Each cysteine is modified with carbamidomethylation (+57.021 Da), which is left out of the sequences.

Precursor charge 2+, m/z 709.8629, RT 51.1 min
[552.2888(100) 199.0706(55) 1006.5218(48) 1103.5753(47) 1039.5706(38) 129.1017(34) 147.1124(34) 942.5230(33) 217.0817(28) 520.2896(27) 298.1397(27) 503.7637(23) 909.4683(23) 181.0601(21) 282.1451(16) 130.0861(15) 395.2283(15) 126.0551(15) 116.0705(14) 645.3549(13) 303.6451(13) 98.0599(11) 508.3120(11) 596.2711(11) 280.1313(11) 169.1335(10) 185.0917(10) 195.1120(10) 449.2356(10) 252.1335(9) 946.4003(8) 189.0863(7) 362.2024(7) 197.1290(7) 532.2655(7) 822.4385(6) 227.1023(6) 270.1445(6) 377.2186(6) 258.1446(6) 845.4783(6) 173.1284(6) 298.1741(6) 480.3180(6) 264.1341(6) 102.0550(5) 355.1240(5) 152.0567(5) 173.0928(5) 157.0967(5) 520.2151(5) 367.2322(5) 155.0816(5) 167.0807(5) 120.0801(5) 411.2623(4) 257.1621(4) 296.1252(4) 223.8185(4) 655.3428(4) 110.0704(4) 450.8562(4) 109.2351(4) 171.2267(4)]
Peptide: ESVPPSIIM(ox)SSQK (almost certain)
Elemental formula: C60H103N15O22S | Calculated mass: 1417.7123 Da | Mass error: -0.7 ppm | Bond coverage: 9 of 12 | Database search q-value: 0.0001 | Protein match: NADH dehydrogenase [ubiquinone] 1 alpha subcomplex subunit 7 (NDUFA7, O95182) | Precursor neutral mass: 1417.711 Da
Peak assignments:
- y10(2+), 552.2888
- b2-H2O, 199.0706
- y9, 1006.5218
- y10, 1103.5753
- y10-CH4SO, 1039.5706
- y1-H2O, 129.1017
- y1, 147.1124
- y9-CH4SO, 942.5230
- b2, 217.0817
- y10-CH4SO(2+), 520.2896
- b3-H2O, 298.1397
- y9(2+), 503.7637
- y8, 909.4683
- internal PPS, 282.1451
- y1-NH3, 130.0861
- internal PPSI, 395.2283
- y6-CH4SO, 645.3549
- internal PPSII, 508.3120
- y5, 596.2711
- internal VP-CO, 169.1335
- internal PS, 185.0917
- internal PP, 195.1120
- y4, 449.2356
- a2, 189.0863
- y3, 362.2024
- internal VP, 197.1290
- y7, 822.4385
- y2-NH3, 258.1446
- internal PSI, 298.1741
- internal PPS-H2O, 264.1341
- a1, 102.0550
- internal PS-CO, 157.0967
- internal PS-H2O, 167.0807
- internal PSII, 411.2623
- y2-H2O, 257.1621
- internal PPSIIM(ox), 655.3428

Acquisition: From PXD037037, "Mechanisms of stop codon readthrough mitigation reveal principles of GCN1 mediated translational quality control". Organisms in this study: Caenorhabditis elegans and Homo sapiens. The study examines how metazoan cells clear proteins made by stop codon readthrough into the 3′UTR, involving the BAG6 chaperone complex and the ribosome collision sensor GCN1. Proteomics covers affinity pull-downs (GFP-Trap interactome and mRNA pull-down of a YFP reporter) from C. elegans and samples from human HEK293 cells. The protease used was trypsin. Instrument: Q Exactive HF (fragmentation by HCD).